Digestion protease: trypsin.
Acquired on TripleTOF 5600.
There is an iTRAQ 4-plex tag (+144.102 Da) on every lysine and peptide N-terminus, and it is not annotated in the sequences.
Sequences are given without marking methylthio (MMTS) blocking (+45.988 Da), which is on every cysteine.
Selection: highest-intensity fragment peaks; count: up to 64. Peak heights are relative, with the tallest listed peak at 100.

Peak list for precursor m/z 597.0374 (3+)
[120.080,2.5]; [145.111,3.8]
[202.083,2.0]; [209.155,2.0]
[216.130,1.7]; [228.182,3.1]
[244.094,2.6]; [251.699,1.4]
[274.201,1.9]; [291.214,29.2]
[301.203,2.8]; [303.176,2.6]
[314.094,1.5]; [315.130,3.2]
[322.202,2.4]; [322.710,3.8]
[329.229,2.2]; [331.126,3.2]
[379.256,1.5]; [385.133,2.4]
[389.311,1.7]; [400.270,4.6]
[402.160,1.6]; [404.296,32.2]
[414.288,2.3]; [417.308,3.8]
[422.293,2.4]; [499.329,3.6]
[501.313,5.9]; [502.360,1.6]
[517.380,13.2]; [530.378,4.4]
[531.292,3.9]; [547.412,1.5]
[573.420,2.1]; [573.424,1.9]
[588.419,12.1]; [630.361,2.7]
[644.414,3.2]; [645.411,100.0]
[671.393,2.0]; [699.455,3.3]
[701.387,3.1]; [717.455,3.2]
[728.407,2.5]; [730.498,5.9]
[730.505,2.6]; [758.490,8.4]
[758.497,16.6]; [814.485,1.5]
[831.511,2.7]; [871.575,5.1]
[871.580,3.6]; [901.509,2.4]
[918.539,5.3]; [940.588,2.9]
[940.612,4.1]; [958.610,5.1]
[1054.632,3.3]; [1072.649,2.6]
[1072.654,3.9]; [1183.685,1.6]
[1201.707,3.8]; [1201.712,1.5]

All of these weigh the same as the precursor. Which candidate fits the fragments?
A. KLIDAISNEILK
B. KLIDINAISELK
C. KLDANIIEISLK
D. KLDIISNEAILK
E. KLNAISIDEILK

Result: D, KLDIISNEAILK.

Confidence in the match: 99%
Assignments:
  202.083 int SN
  209.155 b1 2+
  244.094 int NE
  291.214 y1
  315.130 int NEA
  389.311 a1
  402.160 int SNEA
  404.296 y2
  417.308 b1
  517.380 y3
  530.378 b2
  588.419 y4
  630.361 y10 2+
  645.411 b3
  699.455 y5-H2O
  717.455 y5
  730.505 a4
  758.497 b4
  814.485 y6-NH3
  831.511 y6
  871.580 b5
  901.509 y7-NH3
  918.539 y7
  940.612 b6-H2O
  958.610 b6
  1054.632 b7-H2O
  1072.654 b7
  1183.685 b8-H2O
  1201.707 b8